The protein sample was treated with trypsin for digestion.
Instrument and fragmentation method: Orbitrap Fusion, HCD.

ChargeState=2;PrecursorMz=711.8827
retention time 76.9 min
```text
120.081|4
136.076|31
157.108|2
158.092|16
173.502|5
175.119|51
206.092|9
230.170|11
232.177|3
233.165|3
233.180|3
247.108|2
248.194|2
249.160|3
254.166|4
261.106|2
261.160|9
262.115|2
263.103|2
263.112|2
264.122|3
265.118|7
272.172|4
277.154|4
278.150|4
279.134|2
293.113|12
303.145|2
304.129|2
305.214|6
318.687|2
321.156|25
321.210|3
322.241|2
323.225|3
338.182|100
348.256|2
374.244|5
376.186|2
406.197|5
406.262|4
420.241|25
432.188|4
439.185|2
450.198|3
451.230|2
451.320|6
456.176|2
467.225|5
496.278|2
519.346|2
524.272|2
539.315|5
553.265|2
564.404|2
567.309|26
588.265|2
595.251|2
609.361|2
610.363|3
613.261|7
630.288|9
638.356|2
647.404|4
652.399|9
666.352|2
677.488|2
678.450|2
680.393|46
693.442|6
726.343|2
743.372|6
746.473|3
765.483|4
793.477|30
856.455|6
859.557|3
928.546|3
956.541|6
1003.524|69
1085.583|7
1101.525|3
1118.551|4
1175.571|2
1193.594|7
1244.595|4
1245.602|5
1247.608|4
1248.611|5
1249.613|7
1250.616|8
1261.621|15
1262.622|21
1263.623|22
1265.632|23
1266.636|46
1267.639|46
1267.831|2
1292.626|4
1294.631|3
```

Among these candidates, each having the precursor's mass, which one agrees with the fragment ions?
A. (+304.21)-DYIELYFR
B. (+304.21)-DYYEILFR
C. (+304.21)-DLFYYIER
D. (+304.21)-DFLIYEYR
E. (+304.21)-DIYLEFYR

(+304.21)-DFLIYEYR, labeled D. For the b and y ions, the match counts are 3 for A, 3 for B, 5 for C, 13 for D and 5 for E.

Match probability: 99%
Ions assigned:
338.182 y2
1003.524 y7
175.119 y1
680.393 b3
136.076 Imm-Y
793.477 b4
567.309 b2
321.156 y2-NH3
420.241 b1
158.092 y1-NH3
293.113 int YE
630.288 y4
261.160 int FL
652.399 a3
265.118 int YE-CO
613.261 y4-NH3
1085.583 b6
305.214 cleaved tag
956.541 b5
743.372 y5
856.455 y6
467.225 y3
539.315 a2
406.197 int IYE
374.244 int FLI
765.483 a4
277.154 int IY
120.081 Imm-F
928.546 a5
249.160 int IY-CO
233.165 int FL-CO
450.198 y3-NH3
726.343 y5-NH3
157.108 y1-H2O
456.176 int YEY